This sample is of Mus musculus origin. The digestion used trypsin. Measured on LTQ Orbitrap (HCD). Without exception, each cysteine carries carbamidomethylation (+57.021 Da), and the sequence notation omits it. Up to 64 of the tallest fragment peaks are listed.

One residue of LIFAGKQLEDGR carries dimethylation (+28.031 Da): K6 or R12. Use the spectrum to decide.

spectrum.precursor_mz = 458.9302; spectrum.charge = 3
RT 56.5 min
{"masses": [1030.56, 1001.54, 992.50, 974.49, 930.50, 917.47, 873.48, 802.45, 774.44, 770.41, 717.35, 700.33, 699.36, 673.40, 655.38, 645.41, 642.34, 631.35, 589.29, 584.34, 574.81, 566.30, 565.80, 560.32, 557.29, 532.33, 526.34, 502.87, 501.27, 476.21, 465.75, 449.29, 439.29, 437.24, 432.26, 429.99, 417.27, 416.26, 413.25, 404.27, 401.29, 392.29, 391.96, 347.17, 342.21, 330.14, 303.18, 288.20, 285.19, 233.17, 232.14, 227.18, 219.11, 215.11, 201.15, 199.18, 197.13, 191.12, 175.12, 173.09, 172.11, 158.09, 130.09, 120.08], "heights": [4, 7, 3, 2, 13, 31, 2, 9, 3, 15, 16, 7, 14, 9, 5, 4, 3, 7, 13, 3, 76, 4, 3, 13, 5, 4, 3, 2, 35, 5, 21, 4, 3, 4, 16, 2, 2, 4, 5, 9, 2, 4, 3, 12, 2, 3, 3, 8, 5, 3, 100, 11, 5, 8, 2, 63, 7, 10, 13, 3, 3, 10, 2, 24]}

The modification must be on K6, not on R12, to fit y2 at 232.14, y5 at 589.29 and y6 at 717.35. The modification lies on K6, hence LIFAGK(me2)QLEDGR.

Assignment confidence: very likely
Fragment matches: 120.08 (immonium F), 158.09 (y1-NH3), 175.12 (y1), 191.12 (internal-FA-CO), 199.18 (a2), 215.11 (y2-NH3), 219.11 (internal-FA), 227.18 (b2), 232.14 (y2), 285.19 (internal-K(me2)Q), 330.14 (y3-NH3), 342.21 (internal-GK(me2)Q), 347.17 (y3), 413.25 (internal-AGK(me2)Q), 432.26 (internal-FAGK(me2)), 437.24 (y7²⁺), 465.75 (y8²⁺), 476.21 (y4), 501.27 (y9²⁺), 565.80 (y10-H2O²⁺), 566.30 (y10-NH3²⁺), 574.81 (y10²⁺), 589.29 (y5), 631.35 (y11²⁺), 700.33 (y6-NH3), 717.35 (y6), 873.48 (y7), 930.50 (y8), 1001.54 (y9)